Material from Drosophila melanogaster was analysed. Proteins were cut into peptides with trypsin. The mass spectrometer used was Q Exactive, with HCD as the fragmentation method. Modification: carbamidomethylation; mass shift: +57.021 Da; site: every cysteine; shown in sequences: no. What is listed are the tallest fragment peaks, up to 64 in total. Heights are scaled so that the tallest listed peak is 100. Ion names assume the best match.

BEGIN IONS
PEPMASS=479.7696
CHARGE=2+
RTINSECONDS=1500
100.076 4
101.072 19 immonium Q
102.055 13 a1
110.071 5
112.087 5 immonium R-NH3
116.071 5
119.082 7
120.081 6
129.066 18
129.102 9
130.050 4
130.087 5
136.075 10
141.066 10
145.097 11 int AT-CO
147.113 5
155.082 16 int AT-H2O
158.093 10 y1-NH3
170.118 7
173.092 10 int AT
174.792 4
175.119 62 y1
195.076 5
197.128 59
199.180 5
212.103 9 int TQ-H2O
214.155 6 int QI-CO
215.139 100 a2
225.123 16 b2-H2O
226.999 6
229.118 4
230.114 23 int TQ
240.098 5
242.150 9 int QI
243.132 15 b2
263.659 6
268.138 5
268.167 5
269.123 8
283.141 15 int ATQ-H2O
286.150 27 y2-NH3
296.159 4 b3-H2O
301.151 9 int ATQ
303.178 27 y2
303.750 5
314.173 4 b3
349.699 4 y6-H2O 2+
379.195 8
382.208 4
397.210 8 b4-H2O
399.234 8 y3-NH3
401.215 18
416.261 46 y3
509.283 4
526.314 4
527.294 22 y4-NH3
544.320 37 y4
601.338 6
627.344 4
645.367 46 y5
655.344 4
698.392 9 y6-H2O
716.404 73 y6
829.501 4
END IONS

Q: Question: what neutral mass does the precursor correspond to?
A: Neutral mass: 957.525 Da; formula: (m/z − 1.00728) × 2.

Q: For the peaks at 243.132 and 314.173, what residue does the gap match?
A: The difference is 71.041, which corresponds to alanine (A), residue mass 71.037.

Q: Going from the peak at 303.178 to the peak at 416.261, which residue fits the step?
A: The two peaks differ by 113.083; this matches leucine or isoleucine (L/I), residue mass 113.084.

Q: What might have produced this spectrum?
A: ELATQIQR, very strong